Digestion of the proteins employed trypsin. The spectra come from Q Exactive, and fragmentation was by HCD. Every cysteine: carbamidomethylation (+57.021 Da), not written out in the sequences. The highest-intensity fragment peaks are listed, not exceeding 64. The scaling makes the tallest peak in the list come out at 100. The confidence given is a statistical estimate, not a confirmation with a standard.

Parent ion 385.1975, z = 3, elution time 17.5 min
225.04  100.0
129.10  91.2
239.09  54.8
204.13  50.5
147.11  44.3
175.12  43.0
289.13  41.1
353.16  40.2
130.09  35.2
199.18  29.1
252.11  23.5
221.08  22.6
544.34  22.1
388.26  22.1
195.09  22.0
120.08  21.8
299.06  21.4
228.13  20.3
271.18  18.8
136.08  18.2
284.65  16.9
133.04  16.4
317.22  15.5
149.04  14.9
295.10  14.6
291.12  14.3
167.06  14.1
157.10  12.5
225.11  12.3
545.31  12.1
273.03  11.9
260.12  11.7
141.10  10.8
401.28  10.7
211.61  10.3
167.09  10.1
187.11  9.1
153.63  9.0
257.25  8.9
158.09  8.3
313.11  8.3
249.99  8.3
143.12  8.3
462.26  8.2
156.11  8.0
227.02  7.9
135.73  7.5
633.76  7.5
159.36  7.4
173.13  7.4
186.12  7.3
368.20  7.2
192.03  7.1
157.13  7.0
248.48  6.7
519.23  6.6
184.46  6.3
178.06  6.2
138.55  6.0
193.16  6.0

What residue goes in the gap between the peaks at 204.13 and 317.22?
The spacing of 113.09 matches leucine or isoleucine (L/I), whose residue mass is 113.08.

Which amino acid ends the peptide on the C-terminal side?
Lysine (K).

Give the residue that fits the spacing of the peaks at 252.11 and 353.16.
A difference of 101.05 is observed; it matches threonine (T), residue mass 101.05.

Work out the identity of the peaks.
129.10 [y1-H2O], 130.09 [y1-NH3], 133.04 [C(cam) immonium], 147.11 [y1], 186.12 [y2-H2O], 187.11 [y2-NH3], 204.13 [y2], 228.13 [GVA internal], 252.11 [b2], 317.22 [y3], 353.16 [b3], 388.26 [y4]

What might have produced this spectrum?
HNTPCGVALGK
Certainty: confident

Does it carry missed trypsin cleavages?
No missed sites.

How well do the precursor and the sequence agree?
The calculated m/z is 385.1976, so the error is -0.3 ppm.

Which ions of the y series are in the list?
y1, y2, y3 and y4.

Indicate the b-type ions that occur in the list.
b2 and b3.